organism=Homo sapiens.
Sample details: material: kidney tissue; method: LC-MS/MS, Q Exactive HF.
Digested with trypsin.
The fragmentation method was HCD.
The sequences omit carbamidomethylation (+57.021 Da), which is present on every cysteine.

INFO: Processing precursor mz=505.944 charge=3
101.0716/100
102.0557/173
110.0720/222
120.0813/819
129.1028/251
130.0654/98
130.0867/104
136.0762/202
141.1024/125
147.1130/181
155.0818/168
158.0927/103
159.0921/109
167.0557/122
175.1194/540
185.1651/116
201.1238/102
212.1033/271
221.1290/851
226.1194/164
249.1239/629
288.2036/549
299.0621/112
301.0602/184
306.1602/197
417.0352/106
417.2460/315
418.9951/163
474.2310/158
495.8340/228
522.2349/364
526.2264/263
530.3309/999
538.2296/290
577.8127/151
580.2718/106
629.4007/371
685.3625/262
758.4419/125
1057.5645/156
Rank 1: TFLPGAGNEVLELR
Assignment confidence: 0.99
Modifications: none; Elemental formula: C68H110N18O21; Share of listed intensity explained: 60%; Taxon: Homo sapiens; Order taken from the database: T1-F2, G5-N8
Fragment assignments: 530.3309: y4; 221.1290: a2; 120.0813: imm. F; 249.1239: b2; 288.2036: y2; 175.1194: y1; 629.4007: y5; 417.2460: y3; 526.2264: PGAGNE internal; 102.0557: imm. E; 155.0818: PG internal; 226.1194: PGA internal; 1057.5645: y10; 577.8127: y11++; 758.4419: y6; 158.0927: y1-NH3